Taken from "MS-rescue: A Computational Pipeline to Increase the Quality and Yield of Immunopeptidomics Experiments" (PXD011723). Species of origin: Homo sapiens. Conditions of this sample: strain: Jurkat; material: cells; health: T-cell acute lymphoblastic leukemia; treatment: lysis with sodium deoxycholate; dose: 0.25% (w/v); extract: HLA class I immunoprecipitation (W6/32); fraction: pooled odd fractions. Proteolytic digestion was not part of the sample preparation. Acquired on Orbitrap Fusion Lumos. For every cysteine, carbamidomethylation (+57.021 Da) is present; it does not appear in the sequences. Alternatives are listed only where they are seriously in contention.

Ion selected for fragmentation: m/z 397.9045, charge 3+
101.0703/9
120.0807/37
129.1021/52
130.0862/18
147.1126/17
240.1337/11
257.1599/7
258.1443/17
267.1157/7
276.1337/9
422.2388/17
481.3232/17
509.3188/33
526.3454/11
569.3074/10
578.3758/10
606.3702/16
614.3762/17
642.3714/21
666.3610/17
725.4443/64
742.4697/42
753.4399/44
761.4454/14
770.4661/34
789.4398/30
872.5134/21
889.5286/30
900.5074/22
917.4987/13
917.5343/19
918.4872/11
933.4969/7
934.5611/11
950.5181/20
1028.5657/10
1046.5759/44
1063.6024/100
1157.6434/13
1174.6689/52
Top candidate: KLRQPFFQK
Est. probability: 99%
PTMs: none
Theoretical neutral mass: 1190.6924 Da
Error: -0.6 ppm
Share of listed intensity explained: 64%
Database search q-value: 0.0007
Precursor neutral mass: 1190.692 Da
Residues whose order the peaks leave open: R3-Q4
Fragment annotation:
y8	1063.6024
y1-H2O	129.1021
b6-NH3	753.4399
y8-NH3	1046.5759
a6	742.4697
immonium F	120.0807
b6	770.4661
b4-NH3	509.3188
b7-NH3	900.5074
y7	950.5181
b7	917.5343
y1-NH3	130.0862
y1	147.1126
y3	422.2388
y2-NH3	258.1443
y5	666.3610
b5-NH3	606.3702
b4	526.3454
y4	569.3074
b8-NH3	1028.5657
immonium Q	101.0703
int(FQ)	276.1337
y7-NH3	933.4969
y2-H2O	257.1599